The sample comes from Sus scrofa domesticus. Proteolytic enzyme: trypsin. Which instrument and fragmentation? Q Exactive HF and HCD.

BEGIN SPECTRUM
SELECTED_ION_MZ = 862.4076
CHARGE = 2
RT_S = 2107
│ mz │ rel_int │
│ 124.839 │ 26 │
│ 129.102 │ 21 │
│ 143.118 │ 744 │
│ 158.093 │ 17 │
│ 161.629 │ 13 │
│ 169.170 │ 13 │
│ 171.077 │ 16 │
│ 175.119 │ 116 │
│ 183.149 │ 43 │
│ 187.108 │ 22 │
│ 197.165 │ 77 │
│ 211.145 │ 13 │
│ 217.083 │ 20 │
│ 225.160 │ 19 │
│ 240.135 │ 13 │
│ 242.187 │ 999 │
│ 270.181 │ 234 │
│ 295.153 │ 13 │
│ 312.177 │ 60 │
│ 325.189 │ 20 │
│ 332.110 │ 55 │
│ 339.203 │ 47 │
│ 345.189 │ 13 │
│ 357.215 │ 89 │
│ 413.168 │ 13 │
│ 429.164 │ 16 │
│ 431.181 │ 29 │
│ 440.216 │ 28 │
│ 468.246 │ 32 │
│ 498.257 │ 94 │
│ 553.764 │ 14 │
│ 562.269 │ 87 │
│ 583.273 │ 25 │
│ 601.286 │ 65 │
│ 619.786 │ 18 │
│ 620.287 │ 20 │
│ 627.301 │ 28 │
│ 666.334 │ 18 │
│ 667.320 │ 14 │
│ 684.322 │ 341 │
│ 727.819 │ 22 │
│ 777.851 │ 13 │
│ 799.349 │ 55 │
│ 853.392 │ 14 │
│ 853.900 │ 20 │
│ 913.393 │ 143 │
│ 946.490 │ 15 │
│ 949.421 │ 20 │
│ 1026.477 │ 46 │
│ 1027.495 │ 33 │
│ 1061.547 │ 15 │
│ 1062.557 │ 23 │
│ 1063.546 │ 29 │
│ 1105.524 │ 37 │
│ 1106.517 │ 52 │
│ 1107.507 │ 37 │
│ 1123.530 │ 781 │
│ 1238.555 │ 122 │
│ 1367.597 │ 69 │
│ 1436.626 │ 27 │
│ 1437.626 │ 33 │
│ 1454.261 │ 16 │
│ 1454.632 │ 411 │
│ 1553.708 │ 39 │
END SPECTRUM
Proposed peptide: [Carbamidomethyl]-LVSEDPINDGEWHR
Chance of being right: 0.70
Measured neutral mass: 1722.801 Da
Fragment matches: 143.118 = a1, 158.093 = y1-NH3, 175.119 = y1, 183.149 = int(PI-CO), 187.108 = int(VS), 211.145 = int(PI), 217.083 = int(SE), 242.187 = a2, 270.181 = b2, 295.153 = y2-NH3, 312.177 = y2, 325.189 = int(PIN), 332.110 = int(SED), 339.203 = b3-H2O, 357.215 = b3, 429.164 = int(SEDP), 431.181 = int(VSED), 440.216 = int(DPIN), 468.246 = b4-H2O, 498.257 = y3, 562.269 = y9++, 583.273 = b5-H2O, 601.286 = b5, 619.786 = y10++, 620.287 = y10++ isotope, 627.301 = y4, 684.322 = y5, 727.819 = y12++, 799.349 = y6, 853.900 = precursor-NH3++, 913.393 = y7, 1026.477 = y8, 1105.524 = y9-H2O, 1123.530 = y9, 1238.555 = y10, 1367.597 = y11, 1436.626 = y12-H2O, 1437.626 = y12-H2O isotope, 1454.632 = y12, 1553.708 = y13